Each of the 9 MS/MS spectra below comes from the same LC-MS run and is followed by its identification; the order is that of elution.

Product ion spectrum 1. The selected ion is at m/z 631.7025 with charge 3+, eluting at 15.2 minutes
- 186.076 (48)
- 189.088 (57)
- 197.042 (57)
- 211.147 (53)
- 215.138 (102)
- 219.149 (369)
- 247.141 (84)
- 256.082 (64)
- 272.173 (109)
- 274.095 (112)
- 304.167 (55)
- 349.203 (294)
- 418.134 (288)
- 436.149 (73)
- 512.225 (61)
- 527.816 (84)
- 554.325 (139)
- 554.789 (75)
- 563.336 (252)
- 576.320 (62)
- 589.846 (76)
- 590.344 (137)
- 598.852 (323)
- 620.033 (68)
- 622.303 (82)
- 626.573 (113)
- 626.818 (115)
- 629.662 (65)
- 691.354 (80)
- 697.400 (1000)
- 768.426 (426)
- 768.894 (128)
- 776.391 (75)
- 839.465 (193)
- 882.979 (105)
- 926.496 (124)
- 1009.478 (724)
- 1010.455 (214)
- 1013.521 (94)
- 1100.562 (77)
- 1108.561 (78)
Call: KPKKPLTSSSAAPQRPIS
Reliability: 90%
Other possibilities: n/a
Elemental formula: C83H145N25O25 | Intensity explained: 53% | Cleavages seen: 7 of 17 | Protein: Microtubule-associated protein RP/EB family member 1 (MAPRE1, Q15691) | Protein's organism: Homo sapiens | Order not fixed by the main ion series: P2-T7, P13-S18
Peaks accounted for:
- y6, 697.400
- y6^2+, 349.203
- y7 +A, 768.426
- y8 +A, 839.465
- y9 +S, 926.496
- y10 +S, 1013.521
- y11 +S, 1100.562
- y17^2+, 882.979
- b10^2+, 527.816
- b11^2+ +A, 563.336
- b12^2+ +A, 598.852
- b11-H2O^2+, 554.325
- b12-H2O^2+, 589.846
- b12-NH3^2+, 590.344
- internal TS, 189.088
- internal PL, 211.147
- internal LT, 215.138

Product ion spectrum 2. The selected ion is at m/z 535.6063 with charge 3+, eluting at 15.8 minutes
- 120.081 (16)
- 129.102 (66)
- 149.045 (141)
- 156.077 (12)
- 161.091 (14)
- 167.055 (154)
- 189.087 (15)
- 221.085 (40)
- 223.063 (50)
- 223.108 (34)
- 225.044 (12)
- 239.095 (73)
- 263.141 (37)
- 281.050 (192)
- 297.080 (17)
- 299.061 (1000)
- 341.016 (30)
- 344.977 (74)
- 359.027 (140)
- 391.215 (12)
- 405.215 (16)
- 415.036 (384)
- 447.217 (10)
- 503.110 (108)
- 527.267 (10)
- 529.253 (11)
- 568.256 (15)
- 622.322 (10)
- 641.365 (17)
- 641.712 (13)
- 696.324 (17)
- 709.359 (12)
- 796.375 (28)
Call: TSNHQKISSGKSSPF
Reliability: 90%
Other possibilities: n/a
Elemental formula: C68H109N21O24 | Intensity explained: 7% | Cleavages seen: 7 of 14 | Protein: Caveolae-associated protein 2 (CAVIN2, O95810) | Protein's organism: Homo sapiens | Order not fixed by the main ion series: T1-S2, N3-Q5, G10-S13, P14-F15
Peaks accounted for:
- y2 +PF, 263.141
- y6, 622.322
- y7 +S, 709.359
- y8 +S, 796.375
- b2 +TS, 189.087
- b5 +NHQ, 568.256
- b6 +K, 696.324
- b7^2+ +I, 405.215
- a2, 161.091
- F immonium, 120.081

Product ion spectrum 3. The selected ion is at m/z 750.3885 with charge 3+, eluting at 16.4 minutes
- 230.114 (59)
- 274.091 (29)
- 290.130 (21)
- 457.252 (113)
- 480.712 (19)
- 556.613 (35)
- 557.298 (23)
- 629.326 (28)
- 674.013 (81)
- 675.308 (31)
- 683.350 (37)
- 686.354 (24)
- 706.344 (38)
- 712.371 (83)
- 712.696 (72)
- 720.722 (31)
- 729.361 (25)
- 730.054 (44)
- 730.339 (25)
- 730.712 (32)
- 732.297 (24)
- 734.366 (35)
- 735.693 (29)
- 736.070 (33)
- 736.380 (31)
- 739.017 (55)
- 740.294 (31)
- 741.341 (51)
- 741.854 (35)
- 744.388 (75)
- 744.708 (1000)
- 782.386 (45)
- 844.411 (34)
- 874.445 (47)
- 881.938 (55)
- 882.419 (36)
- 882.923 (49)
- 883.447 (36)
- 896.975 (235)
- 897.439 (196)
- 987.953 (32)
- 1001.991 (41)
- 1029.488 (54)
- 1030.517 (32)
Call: ATASRGASQAGAPQGRVPEARPN
Reliability: 90%
Other possibilities: n/a
Elemental formula: C91H153N35O32 | Intensity explained: 59% | Cleavages seen: 6 of 22 | Protein: Gelsolin (GSN, P06396) | Protein's organism: Homo sapiens | Order not fixed by the main ion series: A1-R5, G6-A12, P13-R16, P18-E19, A20-R21, P22-N23
Peaks accounted for:
- y2 +PN, 230.114
- y4 +AR, 457.252
- y6 +PE, 683.350
- y7 +V, 782.386
- y18^2+, 881.938
- b12, 1029.488
- b16^2+, 734.366
- b19^2+ +VPE, 896.975
- y17-H2O^2+, 844.411
- y21-NH3^2+, 1030.517
- b10-H2O, 883.447
- b21-NH3^2+, 1001.991
- parent-H2O^3+, 744.388
- parent-NH3^3+, 744.708

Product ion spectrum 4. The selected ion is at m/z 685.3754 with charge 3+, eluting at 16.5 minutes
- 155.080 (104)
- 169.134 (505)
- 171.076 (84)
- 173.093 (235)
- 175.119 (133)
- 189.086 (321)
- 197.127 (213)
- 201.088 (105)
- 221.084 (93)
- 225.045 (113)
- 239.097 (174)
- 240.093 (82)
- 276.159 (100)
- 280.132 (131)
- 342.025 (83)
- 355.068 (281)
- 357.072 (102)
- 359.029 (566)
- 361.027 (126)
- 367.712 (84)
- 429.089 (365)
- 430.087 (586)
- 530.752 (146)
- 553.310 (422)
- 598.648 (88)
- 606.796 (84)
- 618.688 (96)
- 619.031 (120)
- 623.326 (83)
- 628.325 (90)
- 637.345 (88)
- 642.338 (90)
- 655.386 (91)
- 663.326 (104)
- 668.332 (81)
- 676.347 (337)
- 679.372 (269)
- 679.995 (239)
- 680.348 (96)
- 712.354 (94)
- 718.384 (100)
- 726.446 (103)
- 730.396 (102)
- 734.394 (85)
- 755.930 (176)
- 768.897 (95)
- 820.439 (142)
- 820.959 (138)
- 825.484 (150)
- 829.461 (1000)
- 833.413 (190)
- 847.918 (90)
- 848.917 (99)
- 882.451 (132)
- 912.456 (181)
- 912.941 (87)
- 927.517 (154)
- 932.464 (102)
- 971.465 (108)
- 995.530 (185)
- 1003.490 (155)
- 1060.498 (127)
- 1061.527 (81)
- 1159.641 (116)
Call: EAPVPTKTKVAVDENKAKE
Reliability: 90%
Other possibilities: n/a
Elemental formula: C89H152N24O31 | Intensity explained: 32% | Cleavages seen: 8 of 18 | Protein: Augurin (ECRG4, Q9H1Z8) | Protein's organism: Homo sapiens | Order not fixed by the main ion series: E1-A2, P3-V4, P5-T6, K7-V10, E14-A17, K18-E19
Peaks accounted for:
- y2 +KE, 276.159
- y6, 718.384
- y7 +D, 833.413
- y8 +V, 932.464
- y9 +A, 1003.490
- y13^2+, 730.396
- y15^2+ +PT, 829.461
- y17^2+ +PV, 927.517
- y17^3+, 618.688
- b2 +EA, 201.088
- y15-H2O^2+, 820.439
- y15-NH3^2+, 820.959
- b3-H2O, 280.132
- b11-NH3^2+, 553.310
- a2, 173.093
- parent-H2O^3+, 679.372
- y17^3+ iso1, 619.031

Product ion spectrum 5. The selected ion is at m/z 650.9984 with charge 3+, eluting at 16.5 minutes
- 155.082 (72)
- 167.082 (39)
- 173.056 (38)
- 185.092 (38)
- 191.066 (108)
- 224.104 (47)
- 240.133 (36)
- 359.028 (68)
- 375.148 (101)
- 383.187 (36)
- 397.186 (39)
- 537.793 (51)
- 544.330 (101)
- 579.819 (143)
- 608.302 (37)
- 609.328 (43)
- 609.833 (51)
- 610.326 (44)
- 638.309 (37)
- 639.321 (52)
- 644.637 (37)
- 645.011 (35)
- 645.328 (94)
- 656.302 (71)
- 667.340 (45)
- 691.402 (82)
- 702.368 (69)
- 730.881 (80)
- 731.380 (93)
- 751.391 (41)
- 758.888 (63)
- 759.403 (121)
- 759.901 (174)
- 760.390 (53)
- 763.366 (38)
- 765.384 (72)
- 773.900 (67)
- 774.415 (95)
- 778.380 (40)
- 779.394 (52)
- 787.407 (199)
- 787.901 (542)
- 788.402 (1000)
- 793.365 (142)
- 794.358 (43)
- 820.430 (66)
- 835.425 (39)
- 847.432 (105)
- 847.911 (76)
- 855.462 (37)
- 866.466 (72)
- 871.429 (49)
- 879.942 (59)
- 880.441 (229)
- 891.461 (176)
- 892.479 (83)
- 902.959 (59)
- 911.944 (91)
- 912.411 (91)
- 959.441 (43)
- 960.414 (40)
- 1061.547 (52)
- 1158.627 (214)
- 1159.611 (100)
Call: KESSSHHPGIAEFPSRGK
Reliability: 99%
Other possibilities: n/a
Elemental formula: C84H131N27O27 | Intensity explained: 30% | Cleavages seen: 11 of 17 | Protein: Fibrinogen alpha chain (FGA, P02671) | Protein's organism: Homo sapiens | Order not fixed by the main ion series: S5-H6, G9-I10, P14-G17
Peaks accounted for:
- y5, 544.330
- y6 +F, 691.402
- y7 +E, 820.430
- y8 +A, 891.461
- y10 +GI, 1061.547
- y11 +P, 1158.627
- y11^2+, 579.819
- y14^2+ +SHH, 760.390
- y16^2+ +SS, 847.432
- y17^2+ +E, 911.944
- y17^3+, 608.302
- b6, 656.302
- b7 +H, 793.365
- b7^2+, 397.186
- b17^2+, 902.959
- y12-H2O^2+, 639.321
- y14-H2O^2+, 751.391
- b2-H2O, 240.133
- b6-H2O, 638.309
- parent-H2O^3+, 645.011
- parent-NH3^3+, 645.328
- b7 iso1, 794.358
- y8 iso1, 892.479

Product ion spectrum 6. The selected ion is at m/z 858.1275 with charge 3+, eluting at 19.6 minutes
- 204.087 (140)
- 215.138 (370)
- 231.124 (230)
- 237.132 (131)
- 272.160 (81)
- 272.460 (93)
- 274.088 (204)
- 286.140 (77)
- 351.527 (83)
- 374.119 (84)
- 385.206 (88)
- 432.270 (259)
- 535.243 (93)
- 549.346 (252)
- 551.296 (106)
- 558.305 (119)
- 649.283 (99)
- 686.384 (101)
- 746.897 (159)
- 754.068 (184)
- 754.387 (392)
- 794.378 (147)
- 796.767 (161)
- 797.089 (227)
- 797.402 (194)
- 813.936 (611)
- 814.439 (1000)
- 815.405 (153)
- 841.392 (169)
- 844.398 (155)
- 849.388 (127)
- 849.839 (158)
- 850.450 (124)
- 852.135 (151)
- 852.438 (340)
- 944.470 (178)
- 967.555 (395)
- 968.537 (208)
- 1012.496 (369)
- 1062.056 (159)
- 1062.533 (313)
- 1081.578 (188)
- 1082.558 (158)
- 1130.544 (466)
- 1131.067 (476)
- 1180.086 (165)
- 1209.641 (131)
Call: ALKHVSDDMKTHKNPALKAQSGPV
Reliability: 90%
Other possibilities: n/a
Elemental formula: C111H186N34O34S | Intensity explained: 36% | Cleavages seen: 9 of 23 | Protein: Adenylyl cyclase-associated protein 1 (CAP1, Q01518) | Protein's organism: Homo sapiens | Order not fixed by the main ion series: A1-K3, S6-K13, P15-L17, A19-S21, P23-V24
Peaks accounted for:
- y2 +PV, 215.138
- y3 +G, 272.160
- y6 +AQS, 558.305
- y7 +K, 686.384
- y10 +PAL, 967.555
- y11 +N, 1081.578
- y19^2+, 1012.496
- y20^2+ +V, 1062.056
- y21^2+ +H, 1130.544
- b5, 549.346
- b4-H2O, 432.270
- b8-NH3, 849.388
- b11-NH3, 1209.641
- b14-H2O^2+, 794.378
- parent-H2O^3+, 852.135
- parent-NH3^3+, 852.438

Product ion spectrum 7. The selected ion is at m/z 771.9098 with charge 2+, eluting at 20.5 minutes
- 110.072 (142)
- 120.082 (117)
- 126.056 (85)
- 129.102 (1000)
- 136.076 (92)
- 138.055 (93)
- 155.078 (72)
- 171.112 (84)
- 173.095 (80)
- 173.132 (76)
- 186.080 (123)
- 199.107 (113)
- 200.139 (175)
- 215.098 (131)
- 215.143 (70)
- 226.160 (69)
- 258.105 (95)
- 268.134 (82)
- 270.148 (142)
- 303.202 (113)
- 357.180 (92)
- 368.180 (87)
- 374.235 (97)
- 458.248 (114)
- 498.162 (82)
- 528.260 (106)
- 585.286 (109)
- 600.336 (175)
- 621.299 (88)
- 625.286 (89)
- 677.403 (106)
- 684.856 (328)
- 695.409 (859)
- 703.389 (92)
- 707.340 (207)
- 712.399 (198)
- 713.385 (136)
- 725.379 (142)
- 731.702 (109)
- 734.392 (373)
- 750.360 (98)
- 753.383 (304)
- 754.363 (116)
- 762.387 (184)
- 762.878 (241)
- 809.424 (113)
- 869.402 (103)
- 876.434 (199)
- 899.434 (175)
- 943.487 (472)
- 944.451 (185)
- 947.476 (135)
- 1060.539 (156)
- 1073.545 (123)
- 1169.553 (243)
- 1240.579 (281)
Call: TPASLTTRDPEAKVG
Reliability: 99%
Other possibilities: n/a
Elemental formula: C65H111N19O24 | Intensity explained: 35% | Cleavages seen: 9 of 14 | Protein: FYN-binding protein 1 (FYB1, O15117) | Protein's organism: Homo sapiens | Order not fixed by the main ion series: T1-P2, T6-D9, P10-E11
Peaks accounted for:
- y3 +KVG, 303.202
- y4 +A, 374.235
- y6 +PE, 600.336
- y10, 1073.545
- b2 +TP, 199.107
- b3 +A, 270.148
- b4 +S, 357.180
- b9, 943.487
- b11 +PE, 1169.553
- b11^2+, 585.286
- b12 +A, 1240.579
- b13^2+ +K, 684.856
- b14^2+ +V, 734.392
- y10-H2O^2+, 528.260
- y14-H2O^2+, 712.399
- b14-H2O^2+, 725.379
- a2, 171.112
- parent-H2O^2+, 762.878

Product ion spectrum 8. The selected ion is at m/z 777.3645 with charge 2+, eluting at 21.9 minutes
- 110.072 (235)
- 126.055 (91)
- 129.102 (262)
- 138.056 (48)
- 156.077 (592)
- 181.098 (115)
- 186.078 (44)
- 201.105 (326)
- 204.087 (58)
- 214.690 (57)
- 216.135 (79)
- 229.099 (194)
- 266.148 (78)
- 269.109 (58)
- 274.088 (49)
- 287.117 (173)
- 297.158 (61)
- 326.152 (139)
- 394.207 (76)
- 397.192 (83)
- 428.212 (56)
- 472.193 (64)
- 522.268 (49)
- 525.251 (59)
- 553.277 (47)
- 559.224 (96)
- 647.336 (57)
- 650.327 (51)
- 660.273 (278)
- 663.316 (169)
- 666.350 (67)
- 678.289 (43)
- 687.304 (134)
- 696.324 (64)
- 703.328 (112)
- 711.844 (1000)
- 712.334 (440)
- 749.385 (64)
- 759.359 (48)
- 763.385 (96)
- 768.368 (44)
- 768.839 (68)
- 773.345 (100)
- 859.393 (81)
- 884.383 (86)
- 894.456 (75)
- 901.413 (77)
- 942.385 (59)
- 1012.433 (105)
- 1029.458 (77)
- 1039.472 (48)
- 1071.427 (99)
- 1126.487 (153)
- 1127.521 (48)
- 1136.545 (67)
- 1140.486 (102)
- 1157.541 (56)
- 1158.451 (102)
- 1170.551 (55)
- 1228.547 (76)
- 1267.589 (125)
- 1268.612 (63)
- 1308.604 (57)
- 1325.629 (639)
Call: MPPAQQQITSGQMH
Reliability: 99%
Other possibilities: n/a
Elemental formula: C64H104N20O21S2 | Intensity explained: 70% | Cleavages seen: 12 of 13 | Protein: Talin-1 (TLN1, Q9Y490) | Protein's organism: Homo sapiens | Order not fixed by the main ion series: G11-Q12
Peaks accounted for:
- y1 +H, 156.077
- y2 +M, 287.117
- y4 +GQ, 472.193
- y5 +S, 559.224
- y6 +T, 660.273
- y7 +I, 773.345
- y8 +Q, 901.413
- y9 +Q, 1029.458
- y10 +Q, 1157.541
- y11 +A, 1228.547
- y12 +P, 1325.629
- y12^2+, 663.316
- y13^2+ +P, 711.844
- b2 +MP, 229.099
- b3 +P, 326.152
- b4 +A, 397.192
- b5 +Q, 525.251
- b8 +QQI, 894.456
- b12, 1267.589
- y2-H2O, 269.109
- y8-NH3, 884.383
- y9-NH3, 1012.433
- y10-NH3, 1140.486
- y12-NH3, 1308.604
- y13-NH3^2+, 703.328
- a2, 201.105
- parent-H2O^2+, 768.368
- parent-NH3^2+, 768.839
- internal PPA, 266.148
- internal PAQ, 297.158
- internal PPAQ, 394.207
- internal PPAQQ, 522.268
- internal PAQQQ, 553.277
- internal PPAQQQ, 650.327
- internal PAQQQI, 666.350
- H immonium, 110.072
- b12 iso1, 1268.612

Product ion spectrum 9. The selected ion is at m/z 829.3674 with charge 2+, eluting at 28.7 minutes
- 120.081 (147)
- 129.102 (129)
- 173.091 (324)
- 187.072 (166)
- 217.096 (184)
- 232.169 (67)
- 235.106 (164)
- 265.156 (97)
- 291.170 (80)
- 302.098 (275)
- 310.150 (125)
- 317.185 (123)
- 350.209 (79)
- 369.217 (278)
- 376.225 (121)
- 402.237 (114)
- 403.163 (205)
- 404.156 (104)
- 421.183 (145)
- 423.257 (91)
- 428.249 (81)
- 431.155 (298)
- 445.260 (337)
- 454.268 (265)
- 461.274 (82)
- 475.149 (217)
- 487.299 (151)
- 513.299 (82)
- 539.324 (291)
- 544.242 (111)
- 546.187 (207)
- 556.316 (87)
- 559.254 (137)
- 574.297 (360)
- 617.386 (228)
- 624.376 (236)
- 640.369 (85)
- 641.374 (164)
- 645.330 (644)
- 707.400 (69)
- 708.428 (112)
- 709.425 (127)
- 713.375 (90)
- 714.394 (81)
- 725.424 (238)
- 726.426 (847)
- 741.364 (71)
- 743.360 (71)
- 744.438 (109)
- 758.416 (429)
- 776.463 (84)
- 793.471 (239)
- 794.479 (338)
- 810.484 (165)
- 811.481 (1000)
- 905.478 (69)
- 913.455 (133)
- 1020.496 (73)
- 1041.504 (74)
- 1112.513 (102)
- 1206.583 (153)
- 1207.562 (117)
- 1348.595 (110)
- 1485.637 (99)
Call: [Acetyl]-MGEDAAQAEKFQHPG
Reliability: 90%
Other possibilities: n/a
Elemental formula: C70H104N20O25S | Intensity explained: 14% | Cleavages seen: 7 of 14 | Protein: Caveolae-associated protein 2 (CAVIN2, O95810) | Protein's organism: Homo sapiens | Order not fixed by the main ion series: M1-D4, A8-E9, K10-Q12, P14-G15
Peaks accounted for:
- y2 +PG, 173.091
- y3 +H, 310.150
- y6 +KFQ, 713.375
- y8 +AE, 913.455
- y9 +Q, 1041.504
- b4, 475.149
- b5 +A, 546.187
- b12, 1348.595
- b13 +H, 1485.637
- y4-NH3, 421.183
- F immonium, 120.081

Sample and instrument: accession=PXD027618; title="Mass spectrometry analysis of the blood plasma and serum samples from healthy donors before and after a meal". Sample origin: Homo sapiens. Healthy donors gave serum before a meal and 3, 5, 7 and 9 h after a meal to follow how microbiota-derived (non-human) peptides in the bloodstream change over time after food intake. Serum peptidomes were searched against a combined human and human-microbiota protein database. Conditions of this sample: material: blood serum; clinical group: healthy; extract: endogenous peptides (below 10 kDa ultrafiltrate, C18 desalted). There was no protease digestion in this experiment. Measured on Q Exactive HF.